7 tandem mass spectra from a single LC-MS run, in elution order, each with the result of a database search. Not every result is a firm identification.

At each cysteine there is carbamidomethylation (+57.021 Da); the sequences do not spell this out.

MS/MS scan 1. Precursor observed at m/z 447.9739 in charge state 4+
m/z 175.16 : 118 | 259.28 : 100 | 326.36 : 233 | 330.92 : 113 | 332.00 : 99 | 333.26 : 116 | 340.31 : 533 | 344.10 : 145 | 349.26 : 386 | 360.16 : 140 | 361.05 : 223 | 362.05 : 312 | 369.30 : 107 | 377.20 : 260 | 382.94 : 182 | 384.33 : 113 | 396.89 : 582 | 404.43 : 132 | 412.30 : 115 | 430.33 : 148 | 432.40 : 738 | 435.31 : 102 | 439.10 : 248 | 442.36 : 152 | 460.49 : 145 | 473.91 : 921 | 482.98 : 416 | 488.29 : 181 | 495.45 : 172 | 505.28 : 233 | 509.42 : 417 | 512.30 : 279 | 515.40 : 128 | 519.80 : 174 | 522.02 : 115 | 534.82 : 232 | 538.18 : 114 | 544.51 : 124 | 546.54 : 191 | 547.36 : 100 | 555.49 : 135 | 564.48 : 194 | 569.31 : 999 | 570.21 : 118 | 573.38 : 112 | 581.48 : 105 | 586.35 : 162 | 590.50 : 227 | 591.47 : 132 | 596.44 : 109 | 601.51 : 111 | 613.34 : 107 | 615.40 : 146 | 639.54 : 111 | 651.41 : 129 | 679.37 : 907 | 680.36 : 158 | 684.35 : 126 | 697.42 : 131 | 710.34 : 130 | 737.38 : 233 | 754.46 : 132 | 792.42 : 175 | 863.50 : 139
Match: HRN[Deamidated]GNVIATAGQGYSSR, moderate, 80%; or HRNGN[Deamidated]VIATAGQGYSSR, very weak, 10%
Measured neutral mass: 1787.866 Da
Fragment ions (first sequence):
- y1 +R, 175.16
- y3 +SS, 349.26
- y4 +Y, 512.30
- y5 +G, 569.31
- y6 +Q, 697.42
- y7 +G, 754.46
- b6, 679.37
- b6²⁺, 340.31
- b7 +I, 792.42
- b7²⁺, 396.89
- b8 +A, 863.50
- b8²⁺, 432.40
- b9²⁺ +T, 482.98
- b13²⁺, 639.54
- y7-NH3, 737.38
- b9-H2O²⁺, 473.91
- b10-H2O²⁺, 509.42
- a6, 651.41
- y5 M+1, 570.21

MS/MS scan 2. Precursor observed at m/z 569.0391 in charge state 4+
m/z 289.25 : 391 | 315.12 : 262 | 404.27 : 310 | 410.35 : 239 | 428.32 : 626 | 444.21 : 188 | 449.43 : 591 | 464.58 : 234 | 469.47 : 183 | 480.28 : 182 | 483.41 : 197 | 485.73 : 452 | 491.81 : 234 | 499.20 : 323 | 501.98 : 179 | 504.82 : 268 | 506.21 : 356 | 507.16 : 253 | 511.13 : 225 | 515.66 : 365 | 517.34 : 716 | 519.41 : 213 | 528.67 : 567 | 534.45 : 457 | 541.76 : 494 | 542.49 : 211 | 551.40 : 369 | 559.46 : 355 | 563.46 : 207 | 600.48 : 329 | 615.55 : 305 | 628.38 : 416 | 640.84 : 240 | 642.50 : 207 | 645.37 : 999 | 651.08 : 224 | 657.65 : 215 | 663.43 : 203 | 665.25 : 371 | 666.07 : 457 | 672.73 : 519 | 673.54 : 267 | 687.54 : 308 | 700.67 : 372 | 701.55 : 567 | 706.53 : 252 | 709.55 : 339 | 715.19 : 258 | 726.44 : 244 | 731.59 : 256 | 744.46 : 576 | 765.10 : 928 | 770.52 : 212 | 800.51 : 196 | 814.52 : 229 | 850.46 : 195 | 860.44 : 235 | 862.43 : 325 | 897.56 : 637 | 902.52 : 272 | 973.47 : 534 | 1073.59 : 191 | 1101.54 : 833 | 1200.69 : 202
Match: ADKIPEDSRYPGAQVQIDNR at M+1, very strong, 99%
Modified residues: none; Formula: C96H154N30O34; Measured neutral mass: 2272.127 Da (M+1 peak)
Fragment ions:
- y2 +NR, 289.25
- y3 +D, 404.27
- y4 +I, 517.34
- y5 +Q, 645.37
- y6 +V, 744.46
- y19²⁺, 1101.54
- b3 +ADK, 315.12
- b4 +I, 428.32
- b12²⁺, 665.25
- b12³⁺, 444.21
- b14²⁺ +AQ, 765.10
- b15²⁺ +V, 814.52
- y6-H2O, 726.44
- b4-H2O, 410.35

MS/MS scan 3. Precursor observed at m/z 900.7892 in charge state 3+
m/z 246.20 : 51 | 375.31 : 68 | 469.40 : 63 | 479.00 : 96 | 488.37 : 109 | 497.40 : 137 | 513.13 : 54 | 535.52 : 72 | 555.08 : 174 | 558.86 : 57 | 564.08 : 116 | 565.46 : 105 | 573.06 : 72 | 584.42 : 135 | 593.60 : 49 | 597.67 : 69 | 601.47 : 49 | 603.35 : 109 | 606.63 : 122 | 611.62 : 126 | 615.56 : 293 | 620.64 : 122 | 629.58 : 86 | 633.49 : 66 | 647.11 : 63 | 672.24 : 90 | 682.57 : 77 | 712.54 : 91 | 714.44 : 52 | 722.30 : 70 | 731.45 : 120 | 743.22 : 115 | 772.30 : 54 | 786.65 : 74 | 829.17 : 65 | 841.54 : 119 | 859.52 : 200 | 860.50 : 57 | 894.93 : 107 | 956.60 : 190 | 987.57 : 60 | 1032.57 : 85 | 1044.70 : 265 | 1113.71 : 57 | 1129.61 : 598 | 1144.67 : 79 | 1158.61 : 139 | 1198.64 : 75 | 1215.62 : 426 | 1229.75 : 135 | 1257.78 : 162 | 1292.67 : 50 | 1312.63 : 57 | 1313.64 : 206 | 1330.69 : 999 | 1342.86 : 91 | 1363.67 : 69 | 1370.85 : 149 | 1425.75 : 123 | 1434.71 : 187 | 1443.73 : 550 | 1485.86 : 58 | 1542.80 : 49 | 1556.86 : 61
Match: RVNITKEDSTIIN[Deamidated]GNGQQQDIEAR, very strong, 98%
Modified residues: deamidation on N13; Formula: C110H186N36O43; Error: -0.6 ppm; Measured neutral mass: 2699.346 Da
Fragment ions:
- y2 +AR, 246.20
- y3 +E, 375.31
- y4 +I, 488.37
- y5 +D, 603.35
- y6 +Q, 731.45
- y7 +Q, 859.52
- y8 +Q, 987.57
- y9 +G, 1044.70
- y10 +N, 1158.61
- y11 +G, 1215.62
- y12 +N[Deamidated], 1330.69
- y13 +I, 1443.73
- y13²⁺, 722.30
- y14 +I, 1556.86
- b5, 584.42
- b6 +K, 712.54
- b7 +E, 841.54
- b8 +D, 956.60
- b8²⁺, 479.00
- b10 +ST, 1144.67
- b10²⁺, 573.06
- b11 +I, 1257.78
- b11²⁺, 629.58
- b12 +I, 1370.85
- b13 +N[Deamidated], 1485.86
- b14 +G, 1542.80
- b15²⁺ +N, 829.17
- y6-NH3, 714.44
- y11-NH3, 1198.64
- y12-H2O, 1312.63
- y12-NH3, 1313.64
- y13-H2O, 1425.75
- a11, 1229.75
- prec-H2O³⁺, 894.93
- y7 M+1, 860.50

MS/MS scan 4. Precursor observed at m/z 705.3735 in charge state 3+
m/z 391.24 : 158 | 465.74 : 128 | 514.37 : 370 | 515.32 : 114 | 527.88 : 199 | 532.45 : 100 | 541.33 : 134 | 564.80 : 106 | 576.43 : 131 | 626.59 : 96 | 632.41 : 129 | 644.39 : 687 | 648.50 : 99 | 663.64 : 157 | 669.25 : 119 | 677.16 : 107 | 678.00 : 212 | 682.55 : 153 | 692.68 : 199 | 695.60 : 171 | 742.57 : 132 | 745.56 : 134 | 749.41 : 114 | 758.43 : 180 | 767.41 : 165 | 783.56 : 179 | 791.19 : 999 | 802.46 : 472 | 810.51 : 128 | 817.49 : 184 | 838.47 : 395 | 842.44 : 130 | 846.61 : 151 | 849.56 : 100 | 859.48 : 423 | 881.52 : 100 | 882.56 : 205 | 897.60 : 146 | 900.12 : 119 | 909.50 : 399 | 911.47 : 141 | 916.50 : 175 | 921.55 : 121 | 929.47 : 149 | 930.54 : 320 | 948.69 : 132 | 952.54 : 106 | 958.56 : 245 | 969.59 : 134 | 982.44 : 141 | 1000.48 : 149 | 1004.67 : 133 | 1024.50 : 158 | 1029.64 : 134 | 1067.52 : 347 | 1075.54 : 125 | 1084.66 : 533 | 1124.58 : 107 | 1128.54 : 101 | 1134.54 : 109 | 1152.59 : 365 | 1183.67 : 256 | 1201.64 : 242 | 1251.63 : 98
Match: VRDVLVTADDVKTYEHPR at M+1, strong, 90%
Modified residues: none; Formula: C92H149N27O30; Measured neutral mass: 2113.099 Da (M+1 peak)
Fragment ions:
- y6, 802.46
- y7 +K, 930.54
- y8 +V, 1029.64
- y16²⁺, 929.47
- b6, 682.55
- b7 +T, 783.56
- b9 +AD, 969.59
- b10 +D, 1084.66
- b11 +V, 1183.67
- b16²⁺, 921.55
- y3-H2O, 391.24

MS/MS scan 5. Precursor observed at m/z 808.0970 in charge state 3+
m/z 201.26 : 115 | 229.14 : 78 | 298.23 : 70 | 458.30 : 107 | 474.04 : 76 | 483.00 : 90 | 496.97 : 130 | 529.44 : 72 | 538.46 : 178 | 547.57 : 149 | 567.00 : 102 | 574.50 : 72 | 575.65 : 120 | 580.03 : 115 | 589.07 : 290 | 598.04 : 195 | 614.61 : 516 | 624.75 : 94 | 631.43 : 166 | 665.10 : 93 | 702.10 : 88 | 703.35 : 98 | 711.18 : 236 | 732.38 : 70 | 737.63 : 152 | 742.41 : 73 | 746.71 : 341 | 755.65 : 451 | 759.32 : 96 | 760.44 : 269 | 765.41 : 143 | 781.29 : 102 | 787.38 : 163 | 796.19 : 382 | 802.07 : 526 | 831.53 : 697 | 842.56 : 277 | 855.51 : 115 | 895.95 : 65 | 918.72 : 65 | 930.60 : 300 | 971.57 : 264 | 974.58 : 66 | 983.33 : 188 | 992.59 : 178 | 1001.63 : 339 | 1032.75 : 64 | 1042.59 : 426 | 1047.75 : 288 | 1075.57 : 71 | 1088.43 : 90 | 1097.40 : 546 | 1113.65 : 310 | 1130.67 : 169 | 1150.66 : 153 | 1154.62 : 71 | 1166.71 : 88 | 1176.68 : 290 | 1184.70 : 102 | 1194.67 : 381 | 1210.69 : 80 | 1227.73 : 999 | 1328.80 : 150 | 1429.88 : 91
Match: EVVEERLHTTPEAVAELNTRK at M+1, very strong, 99%
Modified residues: none; Formula: C103H173N31O36; Measured neutral mass: 2421.269 Da (M+1 peak)
Fragment ions:
- y5, 631.43
- y6 +E, 760.44
- y7 +A, 831.53
- y8 +V, 930.60
- y9 +A, 1001.63
- y10 +E, 1130.67
- y11 +P, 1227.73
- y11²⁺, 614.61
- y12 +T, 1328.80
- y12²⁺, 665.10
- y13 +T, 1429.88
- y16²⁺ +RLH, 918.72
- y17²⁺ +E, 983.33
- y18²⁺ +E, 1047.75
- y19²⁺ +V, 1097.40
- b2 +EV, 229.14
- b6, 742.41
- b7 +L, 855.51
- b8 +H, 992.59
- b8²⁺, 496.97
- b9²⁺ +T, 547.57
- b10 +T, 1194.67
- b10²⁺, 598.04
- b12²⁺ +PE, 711.18
- b13²⁺ +A, 746.71
- b14²⁺ +V, 796.19
- b16²⁺ +AE, 895.95
- y10-NH3, 1113.65
- y11-NH3, 1210.69
- b9-H2O, 1075.57
- b10-H2O, 1176.68
- b10-H2O²⁺, 589.07
- b12-H2O²⁺, 702.10
- b13-H2O²⁺, 737.63
- a2, 201.26
- prec-H2O³⁺, 802.07

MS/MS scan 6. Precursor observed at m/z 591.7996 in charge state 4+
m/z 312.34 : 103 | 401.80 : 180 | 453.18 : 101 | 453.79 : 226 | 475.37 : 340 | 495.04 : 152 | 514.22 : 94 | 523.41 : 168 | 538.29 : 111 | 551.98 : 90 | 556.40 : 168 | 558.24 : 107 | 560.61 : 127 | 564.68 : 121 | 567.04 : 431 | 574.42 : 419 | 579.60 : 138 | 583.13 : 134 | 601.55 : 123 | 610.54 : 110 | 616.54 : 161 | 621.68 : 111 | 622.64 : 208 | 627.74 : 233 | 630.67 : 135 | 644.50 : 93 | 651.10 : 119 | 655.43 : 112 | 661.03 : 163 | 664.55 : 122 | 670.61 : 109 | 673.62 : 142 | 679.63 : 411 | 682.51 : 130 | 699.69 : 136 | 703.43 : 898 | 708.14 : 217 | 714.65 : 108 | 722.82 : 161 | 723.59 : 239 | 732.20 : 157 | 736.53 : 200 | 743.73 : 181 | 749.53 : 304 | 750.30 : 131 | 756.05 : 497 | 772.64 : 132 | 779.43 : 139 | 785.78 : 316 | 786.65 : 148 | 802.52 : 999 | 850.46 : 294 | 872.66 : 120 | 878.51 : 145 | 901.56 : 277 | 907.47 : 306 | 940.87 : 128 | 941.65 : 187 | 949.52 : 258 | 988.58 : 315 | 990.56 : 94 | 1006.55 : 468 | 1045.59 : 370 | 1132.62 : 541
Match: VGNLVHEEAGPQSGSVVEVYHR at M+1, very strong, 99%
Modified residues: none; Formula: C102H159N31O34; Measured neutral mass: 2363.169 Da (M+1 peak)
Fragment ions:
- y2 +HR, 312.34
- y3 +Y, 475.37
- y4 +V, 574.42
- y5 +E, 703.43
- y6 +V, 802.52
- y6²⁺, 401.80
- y7 +V, 901.56
- y8 +S, 988.58
- y9 +G, 1045.59
- y9²⁺, 523.41
- y10 +S, 1132.62
- y10²⁺, 567.04
- y12²⁺ +PQ, 679.63
- y13²⁺ +G, 708.14
- y14²⁺ +A, 743.73
- y16²⁺ +EE, 872.66
- y18²⁺ +VH, 990.56
- b7, 749.53
- b8 +E, 878.51
- b9 +A, 949.52
- b10 +G, 1006.55
- b12²⁺ +PQ, 616.54
- b15²⁺ +SGS, 732.20
- y4-H2O, 556.40
- b16-H2O²⁺, 772.64
- a8, 850.46

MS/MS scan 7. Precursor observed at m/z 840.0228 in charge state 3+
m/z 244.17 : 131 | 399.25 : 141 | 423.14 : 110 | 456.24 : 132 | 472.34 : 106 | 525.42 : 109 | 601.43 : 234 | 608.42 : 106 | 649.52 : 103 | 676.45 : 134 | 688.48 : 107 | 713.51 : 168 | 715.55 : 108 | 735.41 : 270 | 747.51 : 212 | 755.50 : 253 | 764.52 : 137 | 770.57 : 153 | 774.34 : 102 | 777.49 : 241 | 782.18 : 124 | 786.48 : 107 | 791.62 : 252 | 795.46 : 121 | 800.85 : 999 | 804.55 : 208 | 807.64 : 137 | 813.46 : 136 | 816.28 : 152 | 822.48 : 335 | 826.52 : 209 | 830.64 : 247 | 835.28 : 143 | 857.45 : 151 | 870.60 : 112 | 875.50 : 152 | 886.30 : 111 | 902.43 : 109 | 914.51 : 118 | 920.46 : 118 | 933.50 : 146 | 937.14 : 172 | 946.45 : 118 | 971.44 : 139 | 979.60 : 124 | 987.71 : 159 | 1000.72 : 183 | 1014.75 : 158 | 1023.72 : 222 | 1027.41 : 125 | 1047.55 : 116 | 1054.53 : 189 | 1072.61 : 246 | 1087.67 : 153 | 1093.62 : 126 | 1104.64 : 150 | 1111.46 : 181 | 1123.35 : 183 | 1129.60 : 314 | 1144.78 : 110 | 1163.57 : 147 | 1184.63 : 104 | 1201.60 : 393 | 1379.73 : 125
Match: GPSGPETSGSGGTGPADDAAAVEGGETDA at M+1, strong, 90%
Modified residues: none; Formula: C99H153N29O48; Measured neutral mass: 2517.047 Da (M+1 peak)
Fragment ions:
- y8, 777.49
- b6, 525.42
- b8 +TS, 713.51
- b9 +G, 770.57
- b10 +S, 857.45
- b11 +G, 914.51
- b13 +GT, 1072.61
- b14 +G, 1129.60
- b16²⁺ +PA, 649.52
- b18²⁺ +DD, 764.52
- b22²⁺, 920.46
- b7-H2O, 608.42
- b18-H2O²⁺, 755.50
- b20-H2O²⁺, 826.52

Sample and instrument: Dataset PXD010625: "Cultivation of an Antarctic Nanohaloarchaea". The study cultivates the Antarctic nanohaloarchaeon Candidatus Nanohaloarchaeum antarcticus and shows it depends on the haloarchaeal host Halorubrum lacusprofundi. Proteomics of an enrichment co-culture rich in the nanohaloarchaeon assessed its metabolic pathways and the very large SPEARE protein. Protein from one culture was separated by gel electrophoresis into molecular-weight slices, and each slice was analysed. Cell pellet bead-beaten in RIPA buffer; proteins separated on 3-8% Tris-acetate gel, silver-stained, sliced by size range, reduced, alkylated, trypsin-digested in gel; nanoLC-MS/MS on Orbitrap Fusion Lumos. Conditions of this sample: run type: fraction series; organism: Candidatus Nanohaloarchaeum antarcticus with Halorubrum lacusprofundi (enrichment co-culture); material: cells (whole cell protein extract); extract: SDS-PAGE gel slice, in-gel trypsin digest; fraction: gel slice 52-95 kDa. Protein digestion was performed with trypsin. The spectra were recorded on Orbitrap Fusion Lumos. MS2 resolution: low (0.5 m/z tolerance).